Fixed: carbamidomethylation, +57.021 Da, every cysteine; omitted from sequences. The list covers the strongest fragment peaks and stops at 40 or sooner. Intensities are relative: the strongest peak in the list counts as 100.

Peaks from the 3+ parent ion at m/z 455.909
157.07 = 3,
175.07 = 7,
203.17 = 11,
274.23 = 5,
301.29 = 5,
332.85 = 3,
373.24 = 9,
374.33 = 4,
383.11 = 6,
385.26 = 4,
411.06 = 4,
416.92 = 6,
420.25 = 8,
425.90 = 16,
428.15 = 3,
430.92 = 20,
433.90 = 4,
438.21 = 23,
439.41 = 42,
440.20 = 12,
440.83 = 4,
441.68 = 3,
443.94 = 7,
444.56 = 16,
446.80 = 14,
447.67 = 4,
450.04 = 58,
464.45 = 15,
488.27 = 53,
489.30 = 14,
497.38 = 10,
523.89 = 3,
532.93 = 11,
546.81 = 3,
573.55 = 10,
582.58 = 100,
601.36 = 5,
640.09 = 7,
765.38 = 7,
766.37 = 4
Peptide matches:
1. SDVHPQTLDVVR (confidence 99%)
Mods: none
Molecular formula: C58H96N18O20
Calculated monoisotopic mass: 1364.7048 Da
Matched intensity: 72%
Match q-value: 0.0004
Protein match: Glycine dehydrogenase (decarboxylating) (gcvP, Q8XD33)
Peak annotations: 582.58: y10^2 | 450.04: prec-H2O^3 | 488.27: y4 | 439.41: b4 or b8^2 | 430.92: b8-H2O^2 | 464.45: y8^2 | 489.30: y4 M+1 | 203.17: b2 | 532.93: y9^2 | 497.38: b9^2 | 573.55: y10-H2O^2 | 373.24: y3 | 640.09: y11^2 | 765.38: b7 | 301.29: y5^2 | 601.36: y5 | 766.37: b7 M+1 | 332.85: b6^2 | 546.81: b10^2

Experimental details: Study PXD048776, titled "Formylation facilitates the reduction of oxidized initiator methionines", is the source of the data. In terms of species, the sample is from Escherichia coli. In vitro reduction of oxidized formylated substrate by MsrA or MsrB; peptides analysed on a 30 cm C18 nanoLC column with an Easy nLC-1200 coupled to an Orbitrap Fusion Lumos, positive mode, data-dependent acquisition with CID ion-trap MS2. Proteolysis: trypsin. Fragmentation method: CID. Fragments were measured at unit resolution, so match them within 0.5 m/z.